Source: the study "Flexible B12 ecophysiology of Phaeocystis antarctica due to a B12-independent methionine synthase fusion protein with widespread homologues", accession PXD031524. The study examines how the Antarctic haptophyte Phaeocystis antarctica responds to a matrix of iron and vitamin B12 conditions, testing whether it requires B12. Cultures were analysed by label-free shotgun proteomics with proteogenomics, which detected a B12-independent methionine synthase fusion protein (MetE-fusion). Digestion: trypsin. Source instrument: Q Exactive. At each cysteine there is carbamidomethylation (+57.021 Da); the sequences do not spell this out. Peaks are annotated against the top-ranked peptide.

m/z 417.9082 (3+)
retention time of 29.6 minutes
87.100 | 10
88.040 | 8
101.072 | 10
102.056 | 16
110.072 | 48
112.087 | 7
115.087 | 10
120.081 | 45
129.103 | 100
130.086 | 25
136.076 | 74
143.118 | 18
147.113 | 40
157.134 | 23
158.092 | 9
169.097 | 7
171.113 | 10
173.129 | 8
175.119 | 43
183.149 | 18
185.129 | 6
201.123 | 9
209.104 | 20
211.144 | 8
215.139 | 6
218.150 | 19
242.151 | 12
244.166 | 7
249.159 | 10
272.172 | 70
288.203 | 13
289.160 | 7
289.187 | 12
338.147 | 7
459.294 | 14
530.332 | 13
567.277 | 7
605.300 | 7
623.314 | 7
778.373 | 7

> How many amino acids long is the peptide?
Its length is 13 residues.

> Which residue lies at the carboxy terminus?
Lysine, K.

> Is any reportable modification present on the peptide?
No reportable modification.

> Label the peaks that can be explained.
147.113 -> y1, 218.150 -> y2, 289.187 -> y3, 459.294 -> y5, 530.332 -> y6, 185.129 -> b2, 623.314 -> b6, 129.103 -> y1-18, 130.086 -> y1-17, 201.123 -> y2-17, 605.300 -> b6-18, 157.134 -> a2, 242.151 -> int(AGI), 338.147 -> int(AHE), 102.056 -> E immonium, 110.072 -> H immonium

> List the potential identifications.
ALAHETVAGIAAK, near certain

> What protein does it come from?
NADP-dependent oxidoreductase domain-containing protein (PANT1444_LOCUS8171, A0A7S0HID1), residues 329 to 341.

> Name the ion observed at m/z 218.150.
That's y2 at m/z 218.150, in other words the last 2 residues (AK), charge 1+.

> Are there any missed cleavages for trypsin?
No.